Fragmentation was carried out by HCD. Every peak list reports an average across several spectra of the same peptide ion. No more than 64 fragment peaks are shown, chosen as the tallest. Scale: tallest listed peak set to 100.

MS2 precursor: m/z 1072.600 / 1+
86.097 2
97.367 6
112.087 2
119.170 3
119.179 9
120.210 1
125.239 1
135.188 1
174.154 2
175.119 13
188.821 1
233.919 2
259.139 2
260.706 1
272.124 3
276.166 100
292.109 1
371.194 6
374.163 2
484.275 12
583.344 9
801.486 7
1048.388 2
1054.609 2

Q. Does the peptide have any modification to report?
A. None.

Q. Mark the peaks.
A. [(175.119, "y1"), (276.166, "y2"), (801.486, "y7"), (272.124, "b3"), (371.194, "b4"), (484.275, "b5"), (583.344, "b6"), (86.097, "imm. L/I"), (112.087, "imm. R-NH3")]

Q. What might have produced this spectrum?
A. AAEVLVVDTR
How sure: 99%

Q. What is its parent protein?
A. Uncharacterized protein YncE (yncE, P76116), residues 252 to 261.

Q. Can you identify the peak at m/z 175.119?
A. m/z 175.119 is due to y1, that is, the last residue (R), charge 1+.

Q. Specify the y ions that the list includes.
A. y1, y2 and y7.